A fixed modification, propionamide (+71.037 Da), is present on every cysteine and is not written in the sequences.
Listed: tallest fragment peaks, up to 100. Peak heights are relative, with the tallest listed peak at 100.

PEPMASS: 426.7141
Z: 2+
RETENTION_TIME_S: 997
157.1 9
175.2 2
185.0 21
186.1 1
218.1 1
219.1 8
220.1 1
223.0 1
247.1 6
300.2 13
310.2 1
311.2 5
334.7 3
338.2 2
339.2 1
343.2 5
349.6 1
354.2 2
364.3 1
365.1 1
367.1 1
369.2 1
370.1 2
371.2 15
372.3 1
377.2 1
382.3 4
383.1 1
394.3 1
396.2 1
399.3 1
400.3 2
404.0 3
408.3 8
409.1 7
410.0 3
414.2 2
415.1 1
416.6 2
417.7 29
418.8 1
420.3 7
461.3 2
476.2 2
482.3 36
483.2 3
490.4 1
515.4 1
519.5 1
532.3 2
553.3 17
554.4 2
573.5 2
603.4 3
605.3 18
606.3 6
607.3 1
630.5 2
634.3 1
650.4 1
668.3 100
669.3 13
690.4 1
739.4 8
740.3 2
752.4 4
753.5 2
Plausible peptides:
- LADAGSYR (99%)
Calculated mass: 851.4137 Da
Precursor error: -0.1 ppm
Backbone bonds with an ion: 5 of 7
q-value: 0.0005
Measured neutral mass: 851.414 Da
Matched peaks:
a(2) or y(1)-H2O	157.1
b(2)	185.0
b(3)	300.2
y(6)++	334.7
y(2)	338.2
a(4)	343.2
b(4)	371.2
b(4) 13C	372.3
a(5)	400.3
y(3)-NH3	408.3
precursor-H2O++	417.7
y(4)	482.3
y(4) 13C	483.2
y(5)	553.3
y(5) 13C	554.4
y(6)	668.3
y(6) 13C	669.3
y(7)	739.4
y(7) 13C	740.3

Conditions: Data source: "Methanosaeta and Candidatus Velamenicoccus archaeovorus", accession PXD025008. Protein digestion was performed with trypsin. The mass spectrometer used was LTQ Orbitrap Velos, with CID as the fragmentation method. Fragments were measured at unit resolution, so match them within 0.5 m/z.